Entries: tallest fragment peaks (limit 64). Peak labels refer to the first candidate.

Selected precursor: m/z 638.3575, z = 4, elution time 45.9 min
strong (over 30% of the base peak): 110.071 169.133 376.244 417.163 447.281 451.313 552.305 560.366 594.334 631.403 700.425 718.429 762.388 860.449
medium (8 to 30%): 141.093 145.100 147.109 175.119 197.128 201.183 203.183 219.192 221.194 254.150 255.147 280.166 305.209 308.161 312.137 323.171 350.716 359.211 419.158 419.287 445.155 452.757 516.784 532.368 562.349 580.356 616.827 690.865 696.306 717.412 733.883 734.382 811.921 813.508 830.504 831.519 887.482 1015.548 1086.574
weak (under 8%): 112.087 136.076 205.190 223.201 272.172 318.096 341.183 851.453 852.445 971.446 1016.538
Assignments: 175.12 is y(1) +R, 272.17 is y(2) +P, 594.33 is y(6), 452.76 is y(9)(2+) +PGR, 516.78 is y(11)(2+) +GA, 552.31 is y(12)(2+) +A, 616.83 is y(13)(2+) +E, 733.88 is y(15)(2+) +SF, 762.39 is y(16)(2+) +G, 811.92 is y(17)(2+) +V, 860.45 is y(18)(2+) +P, 376.24 is b(1) +[iTRAQ8plex]-A, 447.28 is b(2) +A, 560.37 is b(3) +I, 631.40 is b(4) +A, 718.43 is b(5) +S, 831.52 is b(6) +I, 255.15 is y(2)-17, 887.48 is y(9)-17, 1015.55 is y(11)-17, 1086.57 is y(12)-17, 851.45 is y(18)-18(2+), 700.43 is b(5)-18, 813.51 is b(6)-18, 419.29 is a(2), 532.37 is a(3), 169.13 is int. PV-28, 197.13 is int. PV, 254.15 is int. PVG, 323.17 is int. PGPA, 341.18 is int. PVGS, 112.09 is imm(R-17), 305.21 is tag ion, 734.38 is y(15)(2+) M+1
Peptide call: [iTRAQ8plex]-AAIASIPVGSFEAGAPGRPGPAPR (99%)
Monoisotopic mass: 2549.4021 Da; Error: -0.5 ppm; Intensity explained: 65%; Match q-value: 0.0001; Measured neutral mass: 2549.401 Da

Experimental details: The sample originates from Capra hircus. Conditions of this sample: strain: Anhui white goat; material: ovary; itraq mix: prepubertal and pubertal ovaries. Peptides were generated by digestion with trypsin. The instrument was Q Exactive HF.